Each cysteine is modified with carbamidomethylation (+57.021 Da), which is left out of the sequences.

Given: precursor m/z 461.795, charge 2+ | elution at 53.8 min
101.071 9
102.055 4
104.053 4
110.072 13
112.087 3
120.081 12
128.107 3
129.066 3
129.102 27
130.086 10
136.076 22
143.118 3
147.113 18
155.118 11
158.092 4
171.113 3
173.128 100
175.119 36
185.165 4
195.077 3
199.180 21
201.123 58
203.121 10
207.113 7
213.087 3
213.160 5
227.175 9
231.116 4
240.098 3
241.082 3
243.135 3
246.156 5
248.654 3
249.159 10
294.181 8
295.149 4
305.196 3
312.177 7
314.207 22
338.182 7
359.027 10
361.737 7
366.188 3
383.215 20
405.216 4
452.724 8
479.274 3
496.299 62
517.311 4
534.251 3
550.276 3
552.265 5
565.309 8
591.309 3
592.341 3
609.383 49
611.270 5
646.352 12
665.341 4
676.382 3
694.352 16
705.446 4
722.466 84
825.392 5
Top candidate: TVLIIAHR (prob. 50%); alternatively TVLLIAHR (prob. 50%)
Precursor neutral mass: 921.575 Da
Labelled peaks, assuming the first: imm. H at 110.072, imm. R-NH3 at 112.087, y1-NH3 at 158.092, a2 at 173.128, y1 at 175.119, int(VL-CO) at 185.165, int(LI-CO) at 199.180, b2 at 201.123, int(VL) at 213.160, int(LI) at 227.175, y4²⁺ at 248.654, y2-NH3 at 295.149, y5²⁺ at 305.196, y2 at 312.177, b3 at 314.207, y6²⁺ at 361.737, y3-NH3 at 366.188, y3 at 383.215, y4-NH3 at 479.274, y4 at 496.299, y5 at 609.383, y6-NH3 at 705.446, y6 at 722.466

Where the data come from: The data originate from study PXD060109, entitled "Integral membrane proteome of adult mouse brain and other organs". Taxon: Mus musculus. The sample: genotype: wild type; material: kidney; extract: integral membrane fraction (carbonate-extracted); time: adult. The protease here was trypsin.